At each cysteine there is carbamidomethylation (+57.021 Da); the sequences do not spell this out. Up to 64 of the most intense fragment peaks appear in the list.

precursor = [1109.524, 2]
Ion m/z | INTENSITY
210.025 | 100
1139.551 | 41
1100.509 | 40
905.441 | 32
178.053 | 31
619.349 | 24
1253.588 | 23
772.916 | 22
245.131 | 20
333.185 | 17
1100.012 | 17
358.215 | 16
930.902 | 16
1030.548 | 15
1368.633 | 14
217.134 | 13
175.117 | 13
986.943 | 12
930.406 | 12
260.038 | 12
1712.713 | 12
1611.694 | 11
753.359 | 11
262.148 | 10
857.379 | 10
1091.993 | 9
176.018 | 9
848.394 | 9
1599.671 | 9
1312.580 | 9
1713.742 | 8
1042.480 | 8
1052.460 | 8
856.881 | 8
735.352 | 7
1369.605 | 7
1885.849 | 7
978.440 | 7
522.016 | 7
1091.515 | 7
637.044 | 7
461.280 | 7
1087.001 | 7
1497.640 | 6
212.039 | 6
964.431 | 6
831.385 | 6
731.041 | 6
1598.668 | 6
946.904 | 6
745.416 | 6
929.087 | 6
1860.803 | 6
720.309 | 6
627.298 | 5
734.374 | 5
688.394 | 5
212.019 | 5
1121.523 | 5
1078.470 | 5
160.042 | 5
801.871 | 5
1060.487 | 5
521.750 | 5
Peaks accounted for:
y1+: 175.117
y2+: 262.148
y3+: 333.185
y4+: 461.280
y6+: 619.349
y7+: 734.374
y9+: 905.441
y10+: 1042.480
y10++: 521.750
y11+: 1139.551
y12+: 1253.588
y12++: 627.298
y13+: 1368.633
y14+: 1497.640
y15+: 1611.694
y16+: 1712.713
y16++: 856.881
y17++: 930.406
y18++: 986.943
y19++: 1052.460
b2+: 245.131
b3+: 358.215
b8+: 964.431
b9+: 1078.470
b11+: 1312.580
b12+: 1369.605
b14+: 1598.668
b18++: 978.440
y8-NH3+: 831.385
y11-H2O+: 1121.523
b9-H2O+: 1060.487
a2+: 217.134
parent-H2O++: 1100.012
parent-NH3++: 1100.509
y16++ isotope: 857.379
y17++ isotope: 930.902
b14+ isotope: 1599.671
Best match: IMLFTNEDNPHGNDSAKASR as its M+1 isotope
Assignment confidence: 99%
Modifications: none
Calculated mass: 2216.0280 Da
Matched intensity: 59%
Protein match: X-ray repair cross-complementing protein 6 (XRCC6, P12956)
Protein positions: 166-185
Organism: Homo sapiens
Residues the ladder does not order: S15-A16

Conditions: The study covers Homo sapiens and Mus musculus. The enzyme used for digestion was trypsin. Instrument = Q Exactive.